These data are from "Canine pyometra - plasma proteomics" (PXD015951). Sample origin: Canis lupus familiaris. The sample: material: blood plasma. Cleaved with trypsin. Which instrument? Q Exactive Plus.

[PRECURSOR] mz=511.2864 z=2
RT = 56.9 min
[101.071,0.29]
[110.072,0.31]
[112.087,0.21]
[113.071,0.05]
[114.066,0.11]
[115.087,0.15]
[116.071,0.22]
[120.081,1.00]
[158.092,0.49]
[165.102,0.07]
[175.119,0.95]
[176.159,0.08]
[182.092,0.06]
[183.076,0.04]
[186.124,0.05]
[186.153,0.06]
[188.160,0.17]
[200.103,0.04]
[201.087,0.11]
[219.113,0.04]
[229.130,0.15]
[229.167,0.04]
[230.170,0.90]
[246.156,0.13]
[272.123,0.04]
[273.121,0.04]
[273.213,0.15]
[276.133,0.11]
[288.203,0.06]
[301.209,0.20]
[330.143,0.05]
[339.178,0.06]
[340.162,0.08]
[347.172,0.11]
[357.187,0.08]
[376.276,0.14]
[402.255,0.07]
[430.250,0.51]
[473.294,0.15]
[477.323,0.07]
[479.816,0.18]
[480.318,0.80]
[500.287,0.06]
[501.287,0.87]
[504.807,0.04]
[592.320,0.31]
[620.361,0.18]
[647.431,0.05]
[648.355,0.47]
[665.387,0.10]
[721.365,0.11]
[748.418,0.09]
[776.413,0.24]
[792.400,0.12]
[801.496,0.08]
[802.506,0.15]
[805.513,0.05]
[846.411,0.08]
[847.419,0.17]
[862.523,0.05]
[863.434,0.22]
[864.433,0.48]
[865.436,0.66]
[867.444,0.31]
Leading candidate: [TMT6plex]-AEAFQAR
Conf.: confident, 98%
Modified residues: a TMT 6/10/11-plex tag on the N-terminus
Chemical formula: C42[13C]4H73N12[15N]O13
Order taken from the database: none
Ion assignments: 175.119: y1 | 246.156: y2 | 592.320: y5 | 721.365: y6 | 301.209: b1 | 430.250: b2 | 501.287: b3 | 648.355: b4 | 776.413: b5 | 158.092: y1-17 | 229.130: y2-17 | 357.187: y3-17 | 273.213: a1 | 402.255: a2 | 473.294: a3 | 620.361: a4 | 748.418: a5 | 183.076: int. EA-18 | 200.103: int. QA | 201.087: int. EA | 219.113: int. AF | 276.133: int. FQ | 347.172: int. AFQ | 101.071: immonium Q | 112.087: immonium R-17 | 120.081: immonium F | 230.170: cleaved tag